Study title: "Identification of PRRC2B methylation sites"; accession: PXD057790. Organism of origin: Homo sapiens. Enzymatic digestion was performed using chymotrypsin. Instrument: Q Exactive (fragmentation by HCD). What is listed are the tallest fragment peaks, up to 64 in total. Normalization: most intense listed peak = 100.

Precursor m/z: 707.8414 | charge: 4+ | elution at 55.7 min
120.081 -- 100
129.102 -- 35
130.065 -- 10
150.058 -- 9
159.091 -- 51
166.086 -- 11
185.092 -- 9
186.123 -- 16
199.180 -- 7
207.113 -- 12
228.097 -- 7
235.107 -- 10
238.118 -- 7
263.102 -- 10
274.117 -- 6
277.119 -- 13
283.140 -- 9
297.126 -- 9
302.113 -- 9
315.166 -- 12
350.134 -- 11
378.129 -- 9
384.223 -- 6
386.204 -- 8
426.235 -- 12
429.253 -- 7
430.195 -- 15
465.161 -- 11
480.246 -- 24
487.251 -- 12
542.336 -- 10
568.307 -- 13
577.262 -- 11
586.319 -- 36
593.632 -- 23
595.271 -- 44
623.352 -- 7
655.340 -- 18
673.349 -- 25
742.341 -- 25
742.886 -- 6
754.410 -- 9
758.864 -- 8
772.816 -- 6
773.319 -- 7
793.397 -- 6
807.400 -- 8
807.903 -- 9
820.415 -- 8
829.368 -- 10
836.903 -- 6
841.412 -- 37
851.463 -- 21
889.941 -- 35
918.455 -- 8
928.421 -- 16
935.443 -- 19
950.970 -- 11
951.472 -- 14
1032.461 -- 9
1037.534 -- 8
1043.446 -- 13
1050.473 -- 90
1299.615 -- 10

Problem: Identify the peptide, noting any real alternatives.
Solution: KGEATVSFDDPPSAKAAIDWFDGKEF [high]

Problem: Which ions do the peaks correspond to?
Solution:
* 120.081 = Imm-F
* 159.091 = Imm-W
* 166.086 = y1
* 185.092 = b4-17^2
* 186.123 = b2
* 207.113 = internal-SF-28
* 235.107 = internal-SF
* 263.102 = internal-FD
* 274.117 = internal-DW-28
* 277.119 = y2-18
* 302.113 = internal-DW
* 315.166 = b3
* 350.134 = internal-SFD
* 378.129 = internal-FDD
* 384.223 = internal-PSAK
* 386.204 = b4
* 430.195 = internal-DGKE
* 465.161 = internal-SFDD
* 480.246 = y4
* 487.251 = b5
* 568.307 = b6-18
* 577.262 = y5-18
* 586.319 = b6
* 593.632 = y16^3
* 595.271 = y5
* 655.340 = b7-18
* 673.349 = b7
* 742.341 = y6
* 820.415 = b8
* 836.903 = b17^2
* 841.412 = y15^2
* 889.941 = y16^2
* 928.421 = y7
* 935.443 = b9
* 950.970 = b19^2
* 951.472 = b19^2 13C
* 1032.461 = b10-18
* 1043.446 = y8
* 1050.473 = b10